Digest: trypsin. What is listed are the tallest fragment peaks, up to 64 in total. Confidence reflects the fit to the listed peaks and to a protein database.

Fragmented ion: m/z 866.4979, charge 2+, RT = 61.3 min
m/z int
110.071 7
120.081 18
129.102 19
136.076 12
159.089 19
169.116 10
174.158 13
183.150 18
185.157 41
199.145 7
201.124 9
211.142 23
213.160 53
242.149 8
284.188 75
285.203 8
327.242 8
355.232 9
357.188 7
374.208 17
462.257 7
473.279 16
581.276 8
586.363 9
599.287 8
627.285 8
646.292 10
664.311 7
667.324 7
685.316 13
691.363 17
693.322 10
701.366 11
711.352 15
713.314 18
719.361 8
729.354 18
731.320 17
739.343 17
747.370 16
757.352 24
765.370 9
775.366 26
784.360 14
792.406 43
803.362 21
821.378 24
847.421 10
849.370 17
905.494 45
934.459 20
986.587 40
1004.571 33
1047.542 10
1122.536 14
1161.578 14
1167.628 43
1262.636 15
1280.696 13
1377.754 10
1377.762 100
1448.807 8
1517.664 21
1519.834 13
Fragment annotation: 1377.762 (y12+), 213.160 (b2+), 905.494 (y8+), 1167.628 (y10+), 792.406 (y7+), 1004.571 (y9+), 129.102 (y1-H2O+), 691.363 (y6+), 374.208 (int PLY), 473.279 (int PLYV), 1519.834 (y14+), 1280.696 (y11+), 136.076 (imm. Y), 355.232 (b4+), 586.363 (int PLYVI), 327.242 (a4+), 1448.807 (y13+), 242.149 (int VAA), 462.257 (y4+)
Top candidate: LVAAPLYVITTQSLDK
Estimated probability: 0.99
Molecular formula: C80H134N18O24 | Calculated mass: 1730.9818 Da | Precursor mass error: -0.3 ppm | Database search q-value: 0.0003 | Precursor neutral mass: 1730.981 Da | Residues whose order the peaks leave open: L1-V2, T11-Q12, S13-K16